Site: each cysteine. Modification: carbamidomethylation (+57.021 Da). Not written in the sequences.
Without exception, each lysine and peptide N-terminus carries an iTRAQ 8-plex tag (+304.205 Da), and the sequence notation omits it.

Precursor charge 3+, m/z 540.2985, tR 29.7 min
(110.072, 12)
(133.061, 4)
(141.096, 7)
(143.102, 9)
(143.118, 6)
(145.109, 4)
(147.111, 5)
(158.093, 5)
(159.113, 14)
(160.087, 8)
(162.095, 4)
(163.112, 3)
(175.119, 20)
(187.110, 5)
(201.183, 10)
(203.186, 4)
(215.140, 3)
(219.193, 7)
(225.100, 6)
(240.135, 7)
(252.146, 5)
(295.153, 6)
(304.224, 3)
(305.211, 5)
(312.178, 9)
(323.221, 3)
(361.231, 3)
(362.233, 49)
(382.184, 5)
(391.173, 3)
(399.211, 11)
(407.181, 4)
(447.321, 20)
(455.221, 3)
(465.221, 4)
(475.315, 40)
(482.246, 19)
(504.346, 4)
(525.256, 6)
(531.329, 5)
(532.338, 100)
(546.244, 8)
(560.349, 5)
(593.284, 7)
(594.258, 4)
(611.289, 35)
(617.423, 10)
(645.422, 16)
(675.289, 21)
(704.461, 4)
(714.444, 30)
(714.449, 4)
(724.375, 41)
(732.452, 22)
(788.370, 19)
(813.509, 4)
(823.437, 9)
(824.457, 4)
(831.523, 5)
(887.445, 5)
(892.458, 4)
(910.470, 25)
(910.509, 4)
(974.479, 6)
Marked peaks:
| m/z | ion |
|---|---|
| 110.07 | immonium H |
| 158.09 | y1-NH3 |
| 175.12 | y1 |
| 225.10 | internal-SH |
| 295.15 | y2-NH3 |
| 305.21 | cleaved tag |
| 312.18 | y2 |
| 362.23 | b1 |
| 382.18 | y3-NH3 |
| 399.21 | y3 |
| 447.32 | a2 |
| 475.32 | b2 |
| 482.25 | y4-CH4SO |
| 504.35 | a3 |
| 532.34 | b3 |
| 546.24 | y4 |
| 611.29 | y5-CH4SO |
| 617.42 | a4 |
| 645.42 | b4 |
| 675.29 | y5 |
| 704.46 | a5 |
| 714.44 | b5-H2O |
| 724.38 | y6-CH4SO |
| 732.45 | b5 |
| 788.37 | y6 |
| 813.51 | b6-H2O |
| 823.44 | y7-CH4SO |
| 831.52 | b6 |
| 887.45 | y7 |
| 910.47 | y8-CH4SO |
| 974.48 | y8 |
Call: GLGISVLEM[Oxidation]SHR [confident]
Theoretical neutral mass: 1617.8815 Da | Bond coverage: 11 of 11 | Species: Mus musculus | Measured neutral mass: 1617.874 Da | Order not shown by the fragments: none

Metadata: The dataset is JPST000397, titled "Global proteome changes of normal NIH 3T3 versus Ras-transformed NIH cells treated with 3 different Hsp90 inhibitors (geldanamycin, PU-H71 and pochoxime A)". Source organism: Mus musculus. The sample: material: cultured fibroblast cells; time: 24 h treatment; medium: DMEM with 10% fetal bovine serum; mixed in run: normal NIH-3T3 and Ras-transformed NIH-3T3 cells treated with vehicle (DMSO), geldanamycin, PU-H71 or pochoxime A. The digesting enzyme was trypsin. MS instrument: TripleTOF 5600.